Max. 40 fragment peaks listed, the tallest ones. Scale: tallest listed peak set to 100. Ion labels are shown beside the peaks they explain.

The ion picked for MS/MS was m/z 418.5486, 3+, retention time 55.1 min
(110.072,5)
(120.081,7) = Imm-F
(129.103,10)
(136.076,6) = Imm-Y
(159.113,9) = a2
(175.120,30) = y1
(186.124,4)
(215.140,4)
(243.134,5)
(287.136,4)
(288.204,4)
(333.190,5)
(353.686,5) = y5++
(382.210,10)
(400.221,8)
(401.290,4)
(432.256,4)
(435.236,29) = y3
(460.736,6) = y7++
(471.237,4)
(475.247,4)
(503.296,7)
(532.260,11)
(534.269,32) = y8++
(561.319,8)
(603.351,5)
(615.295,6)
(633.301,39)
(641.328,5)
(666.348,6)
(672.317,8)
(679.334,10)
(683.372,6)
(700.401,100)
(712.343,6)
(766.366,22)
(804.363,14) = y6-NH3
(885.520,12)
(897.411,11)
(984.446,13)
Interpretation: SVFVDRDPYR (confidence 99%)
Error: +3.1 ppm
Bond coverage: 5 of 9
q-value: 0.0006
Measured neutral mass: 1252.624 Da

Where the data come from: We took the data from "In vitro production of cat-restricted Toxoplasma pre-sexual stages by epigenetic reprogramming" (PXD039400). The study's record names Homo sapiens and Toxoplasma gondii RH. Experimental condition: strain: RH AP2XII-1 mAID / AP2XI-2 mAID; material: infected human foreskin fibroblast cells; genotype: AP2XII-1 and AP2XI-2 conditional double knockdown (auxin-inducible degron); treatment: indole-3-acetic acid (AP2 depletion); time: 48 h; medium: DMEM with 10% fetal bovine serum. enzyme=trypsin. MS used: Q Exactive HF.